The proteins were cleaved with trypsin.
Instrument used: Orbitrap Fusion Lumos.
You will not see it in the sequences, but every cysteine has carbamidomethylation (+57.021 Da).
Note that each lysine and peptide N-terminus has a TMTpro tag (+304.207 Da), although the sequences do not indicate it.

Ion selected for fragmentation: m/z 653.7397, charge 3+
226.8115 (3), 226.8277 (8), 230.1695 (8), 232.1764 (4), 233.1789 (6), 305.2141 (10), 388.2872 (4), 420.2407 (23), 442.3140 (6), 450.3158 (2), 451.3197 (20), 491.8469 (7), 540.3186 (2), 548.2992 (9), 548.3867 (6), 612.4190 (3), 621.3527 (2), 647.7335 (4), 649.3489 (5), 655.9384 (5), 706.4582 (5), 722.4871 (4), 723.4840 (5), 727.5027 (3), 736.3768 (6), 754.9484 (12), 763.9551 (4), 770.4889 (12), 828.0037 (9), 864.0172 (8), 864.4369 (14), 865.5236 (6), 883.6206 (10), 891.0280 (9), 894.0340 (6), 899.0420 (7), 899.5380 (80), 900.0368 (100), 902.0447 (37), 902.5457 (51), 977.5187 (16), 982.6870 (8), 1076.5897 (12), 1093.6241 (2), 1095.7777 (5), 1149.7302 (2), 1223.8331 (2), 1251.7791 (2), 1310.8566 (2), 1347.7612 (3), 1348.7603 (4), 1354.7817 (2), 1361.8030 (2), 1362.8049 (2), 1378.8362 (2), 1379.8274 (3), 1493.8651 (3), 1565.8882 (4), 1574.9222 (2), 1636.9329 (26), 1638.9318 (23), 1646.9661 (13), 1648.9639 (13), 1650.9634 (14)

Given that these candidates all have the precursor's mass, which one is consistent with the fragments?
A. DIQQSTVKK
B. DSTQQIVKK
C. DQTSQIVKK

Selected: C, DQTSQIVKK. The matched b and y ions number 10 for A, 16 for B and 21 for C.

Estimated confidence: confident
Assigned peaks:
451.32,y1+ +K
883.62,y2+ +K
442.31,y2++
982.69,y3+ +V
491.85,y3++
1095.78,y4+ +I
548.39,y4++
1223.83,y5+ +Q
612.42,y5++
1310.86,y6+ +S
655.94,y6++
706.46,y7++ +T
770.49,y8++ +Q
420.24,b1+ +D
548.30,b2+ +Q
649.35,b3+ +T
736.38,b4+ +S
864.44,b5+ +Q
977.52,b6+ +I
1076.59,b7+ +V
754.95,b8++ +K
621.35,a3+
647.73,prec-H2O+++
305.21,intact tag